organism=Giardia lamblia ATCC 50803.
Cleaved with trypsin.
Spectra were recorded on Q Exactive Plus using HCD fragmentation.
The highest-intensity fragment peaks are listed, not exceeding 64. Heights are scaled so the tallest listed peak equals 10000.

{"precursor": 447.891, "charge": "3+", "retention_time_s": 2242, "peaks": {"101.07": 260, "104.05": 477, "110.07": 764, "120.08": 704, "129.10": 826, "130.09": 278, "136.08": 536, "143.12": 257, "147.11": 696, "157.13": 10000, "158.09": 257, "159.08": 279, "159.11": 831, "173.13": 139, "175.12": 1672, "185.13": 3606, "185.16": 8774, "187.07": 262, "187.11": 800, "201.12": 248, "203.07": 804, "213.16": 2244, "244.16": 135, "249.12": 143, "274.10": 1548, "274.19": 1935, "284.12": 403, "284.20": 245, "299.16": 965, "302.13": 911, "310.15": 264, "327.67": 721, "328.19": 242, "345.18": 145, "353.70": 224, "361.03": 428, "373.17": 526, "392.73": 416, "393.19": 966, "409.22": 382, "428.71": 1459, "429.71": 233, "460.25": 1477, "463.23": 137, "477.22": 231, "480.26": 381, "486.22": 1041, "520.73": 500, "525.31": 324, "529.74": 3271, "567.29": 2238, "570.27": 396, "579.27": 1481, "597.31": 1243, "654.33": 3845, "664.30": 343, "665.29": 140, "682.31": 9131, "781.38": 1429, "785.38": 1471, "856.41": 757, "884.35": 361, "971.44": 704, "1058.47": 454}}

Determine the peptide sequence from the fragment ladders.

For precursor m/z 447.891 and charge 3+: neutral mass 1340.651 Da.

Take water plus a proton (19.018) as the start and read the y series from the C-terminus:
y1 175.12: +156.10 = R
y2 274.19: +99.07 = V
y 460.25: +186.06 = possibly W, or A + D, or E + G
y 597.31: +137.06 = H
y 654.33: +57.02 = G
y 785.38: +131.05 = M
y 856.41: +71.03 = A
y 971.44: +115.03 = D
y 1058.47: +87.03 = S
What is left from the last y ion to MH+: 283.19 = a gap (residues unknown)

We read the b series from the N-terminus, starting from a proton (1.007):
b2 185.13: +184.12 = possibly A + L/I
b3 284.20: +99.07 = V

Reading, N- to C-terminus: (184.12 Da)VSDAMGH(186.06 Da)VR (unresolved stretches are given as masses).

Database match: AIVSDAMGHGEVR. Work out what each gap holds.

AI accounts for the 184.12 gap (calc. 184.121).
GE accounts for the 186.06 gap (calc. 186.064).
The whole peptide comes to 1340.651 Da, against 1340.651 measured.

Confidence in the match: 99%
Ions assigned: {"104.05": "immonium M", "110.07": "immonium H", "157.13": "a(2)", "158.09": "y(1)-NH3", "159.08": "int. DA-CO", "159.11": "int. VS-CO", "175.12": "y(1)", "185.13": "b(2)", "185.16": "int. IV-CO", "187.07": "int. DA", "187.11": "int. VS", "203.07": "int. SD", "213.16": "int. IV", "274.10": "int. SDA", "274.19": "y(2)", "284.12": "int. VSD-H2O", "284.20": "b(3)", "299.16": "y(5)²⁺", "302.13": "int. VSD", "327.67": "y(6)²⁺", "373.17": "int. VSDA", "393.19": "y(7)²⁺", "428.71": "y(8)²⁺", "460.25": "y(4)", "477.22": "y(9)-H2O²⁺", "486.22": "y(9)²⁺", "520.73": "y(10)-H2O²⁺", "529.74": "y(10)²⁺", "570.27": "y(11)-H2O²⁺", "579.27": "y(11)²⁺", "597.31": "y(5)", "654.33": "y(6)", "785.38": "y(7)", "856.41": "y(8)", "971.44": "y(9)", "1058.47": "y(10)"}